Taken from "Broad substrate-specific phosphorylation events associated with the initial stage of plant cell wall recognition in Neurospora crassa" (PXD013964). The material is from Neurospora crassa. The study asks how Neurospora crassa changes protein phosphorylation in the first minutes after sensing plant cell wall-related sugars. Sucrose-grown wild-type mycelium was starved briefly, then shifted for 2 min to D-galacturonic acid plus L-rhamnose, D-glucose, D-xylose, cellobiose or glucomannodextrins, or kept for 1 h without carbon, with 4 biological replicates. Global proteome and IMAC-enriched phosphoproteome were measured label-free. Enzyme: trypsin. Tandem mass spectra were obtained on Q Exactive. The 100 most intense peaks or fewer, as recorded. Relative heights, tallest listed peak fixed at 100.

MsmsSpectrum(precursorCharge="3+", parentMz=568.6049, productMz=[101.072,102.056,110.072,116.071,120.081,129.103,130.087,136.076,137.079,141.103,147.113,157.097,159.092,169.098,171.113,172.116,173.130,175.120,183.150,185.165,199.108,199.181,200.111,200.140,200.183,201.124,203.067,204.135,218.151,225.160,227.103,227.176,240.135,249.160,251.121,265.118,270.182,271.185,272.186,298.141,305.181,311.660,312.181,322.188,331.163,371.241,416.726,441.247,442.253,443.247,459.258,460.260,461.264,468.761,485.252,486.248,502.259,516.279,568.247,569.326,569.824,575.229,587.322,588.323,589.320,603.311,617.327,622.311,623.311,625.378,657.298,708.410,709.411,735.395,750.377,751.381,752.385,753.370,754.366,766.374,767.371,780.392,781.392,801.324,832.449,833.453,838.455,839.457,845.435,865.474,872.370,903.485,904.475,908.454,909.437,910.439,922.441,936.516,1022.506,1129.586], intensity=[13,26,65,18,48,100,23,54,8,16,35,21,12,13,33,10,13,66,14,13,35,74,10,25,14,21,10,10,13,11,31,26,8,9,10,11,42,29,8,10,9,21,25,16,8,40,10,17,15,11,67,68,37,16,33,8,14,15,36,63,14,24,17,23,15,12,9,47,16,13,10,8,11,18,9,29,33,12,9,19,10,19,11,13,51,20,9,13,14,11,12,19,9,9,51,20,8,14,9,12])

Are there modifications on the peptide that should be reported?
No, nothing to report.

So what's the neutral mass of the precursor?
In daltons, 1702.793, from (m/z − 1.00728) × 3.

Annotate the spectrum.
y1 175.120; y2 322.188; y3 485.252; y4 622.311; y4++ 311.660; y5 735.395; y6 832.449; y6++ 416.726; y7 903.485; y9 1129.586; b3 331.163; b5 575.229; b7 801.324; b8 872.370; b2-NH3 199.108; internal PEA 298.141; imm. E 102.056; imm. H 110.072; imm. F 120.081; imm. Y 136.076; imm. Y isotope 137.079; b2-NH3 isotope 200.111; y4 isotope 623.311; y6 isotope 833.453

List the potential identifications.
KSDEDPEAPIHYFR
Estimated probability: 0.99

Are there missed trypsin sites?
The count is 1, after K1.

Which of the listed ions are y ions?
y1, y2, y3, y4, y5, y6, y7 and y9.

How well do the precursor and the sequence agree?
The computed m/z is 568.6056; the error is therefore -1.3 ppm.

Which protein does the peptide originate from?
Carboxylesterase type B domain-containing protein (NCU04930, V5IPT2), residues 420 to 433.